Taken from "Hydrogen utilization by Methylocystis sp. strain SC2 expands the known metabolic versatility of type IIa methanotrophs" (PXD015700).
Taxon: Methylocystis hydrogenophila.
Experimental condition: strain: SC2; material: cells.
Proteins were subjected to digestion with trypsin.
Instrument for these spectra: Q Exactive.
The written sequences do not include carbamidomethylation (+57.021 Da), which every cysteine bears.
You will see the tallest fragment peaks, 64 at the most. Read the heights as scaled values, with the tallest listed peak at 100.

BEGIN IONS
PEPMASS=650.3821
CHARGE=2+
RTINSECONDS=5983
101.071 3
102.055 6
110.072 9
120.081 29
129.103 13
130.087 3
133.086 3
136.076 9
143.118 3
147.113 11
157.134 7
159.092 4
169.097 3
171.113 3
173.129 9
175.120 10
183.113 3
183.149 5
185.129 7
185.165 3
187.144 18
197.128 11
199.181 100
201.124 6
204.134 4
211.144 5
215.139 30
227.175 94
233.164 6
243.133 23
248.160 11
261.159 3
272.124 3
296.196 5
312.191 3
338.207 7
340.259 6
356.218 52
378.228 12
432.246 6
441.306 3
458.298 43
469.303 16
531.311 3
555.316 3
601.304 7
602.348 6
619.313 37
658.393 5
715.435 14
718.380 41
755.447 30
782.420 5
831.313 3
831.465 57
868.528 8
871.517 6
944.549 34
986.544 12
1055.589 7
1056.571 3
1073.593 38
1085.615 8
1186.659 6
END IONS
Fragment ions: y1 = 147.113 | y2 = 204.134 | y4 = 432.246 | y5 = 531.311 | y6 = 602.348 | y7 = 715.435 | y9 = 871.517 | y10 = 986.544 | y11 = 1085.615 | y12 = 1186.659 | b2 = 215.139 | b9 = 868.528 | y1-18 = 129.103 | y1-17 = 130.087 | b2-18 = 197.128 | b3-18 = 296.196 | a2 = 187.144
Call: LTVDGVIAVIDGK (90%)
Mods: none; Share of listed intensity explained: 18%; Backbone bonds with an ion: 10 of 12; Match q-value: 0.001; Measured neutral mass: 1298.750 Da; Residues whose order the peaks leave open: G5-V6, I10-D11